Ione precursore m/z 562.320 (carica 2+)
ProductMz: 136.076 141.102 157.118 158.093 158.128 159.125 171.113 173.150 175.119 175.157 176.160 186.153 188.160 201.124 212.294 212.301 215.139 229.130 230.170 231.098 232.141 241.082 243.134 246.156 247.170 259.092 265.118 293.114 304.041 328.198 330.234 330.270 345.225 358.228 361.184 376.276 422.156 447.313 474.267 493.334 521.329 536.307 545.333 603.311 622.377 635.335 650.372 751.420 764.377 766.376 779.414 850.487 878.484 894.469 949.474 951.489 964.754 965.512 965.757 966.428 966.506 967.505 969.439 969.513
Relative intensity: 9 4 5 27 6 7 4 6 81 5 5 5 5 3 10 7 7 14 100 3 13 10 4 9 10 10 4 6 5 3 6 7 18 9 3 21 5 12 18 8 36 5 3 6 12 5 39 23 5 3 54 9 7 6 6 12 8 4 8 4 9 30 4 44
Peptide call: K(+229.16)YEEVAR 85%
Monoisotopic mass: 1122.6236 Da
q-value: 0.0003
Precursor neutral mass: 1122.625 Da
Residues the ladder does not order: none
Identified fragments:
175.12  y1
246.16  y2
345.23  y3
474.27  y4
603.31  y5
766.38  y6
521.33  b2
650.37  b3
779.41  b4
878.48  b5
158.09  y1-NH3
229.13  y2-NH3
328.20  y3-NH3
330.27  a1
493.33  a2
622.38  a3
751.42  a4
850.49  a5
171.11  internal VA
231.10  internal EE-CO
241.08  internal EE-H2O
259.09  internal EE
265.12  internal YE-CO
293.11  internal YE
422.16  internal YEE
136.08  imm. Y
230.17  intact tag

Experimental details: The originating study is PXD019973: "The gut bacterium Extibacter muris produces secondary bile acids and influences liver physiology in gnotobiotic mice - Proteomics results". Sample organism: Mus musculus. Recorded for this sample: material: liver. Protease for the digest: trypsin. Analysis was carried out on Q Exactive HF.